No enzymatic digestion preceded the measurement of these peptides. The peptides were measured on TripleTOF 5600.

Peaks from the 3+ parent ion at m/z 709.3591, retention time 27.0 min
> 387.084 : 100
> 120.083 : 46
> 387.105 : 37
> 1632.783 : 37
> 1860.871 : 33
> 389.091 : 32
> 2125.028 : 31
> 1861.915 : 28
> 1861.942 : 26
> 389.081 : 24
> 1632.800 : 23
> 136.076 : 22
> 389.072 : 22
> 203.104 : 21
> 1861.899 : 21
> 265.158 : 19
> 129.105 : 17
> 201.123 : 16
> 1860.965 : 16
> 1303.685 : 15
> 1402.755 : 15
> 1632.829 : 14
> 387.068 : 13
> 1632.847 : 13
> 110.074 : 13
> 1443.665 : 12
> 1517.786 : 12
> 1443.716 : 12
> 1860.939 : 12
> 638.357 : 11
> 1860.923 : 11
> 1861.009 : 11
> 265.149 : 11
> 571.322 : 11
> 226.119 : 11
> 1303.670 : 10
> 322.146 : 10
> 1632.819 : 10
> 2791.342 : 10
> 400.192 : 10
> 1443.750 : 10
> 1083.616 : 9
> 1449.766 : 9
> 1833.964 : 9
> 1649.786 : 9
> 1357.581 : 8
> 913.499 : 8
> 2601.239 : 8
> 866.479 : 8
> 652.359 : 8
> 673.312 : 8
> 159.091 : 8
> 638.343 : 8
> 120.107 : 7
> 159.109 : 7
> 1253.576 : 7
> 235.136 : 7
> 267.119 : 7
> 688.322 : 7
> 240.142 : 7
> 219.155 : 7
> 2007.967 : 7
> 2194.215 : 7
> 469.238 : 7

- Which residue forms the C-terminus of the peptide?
  Valine, i.e. V.

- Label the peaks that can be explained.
  120.083 is F immonium; 136.076 is b3++; 265.158 is y2; 400.192 is b4; 652.359 is b12++; 913.499 is b8; 1083.616 is b10; 1303.685 is b12; 1402.755 is b13; 1517.786 is b14; 1632.819 is b15; 1861.915 is b17

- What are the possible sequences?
  GRGEPRFIAVGYVDDTQFV (very high)

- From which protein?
  HLA class I histocompatibility antigen, A alpha chain (HLA-A, P04439), residues 40 to 58.

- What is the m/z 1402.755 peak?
  m/z 1402.755: b13, the first 13 residues (GRGEPRFIAVGYV), charge 1+.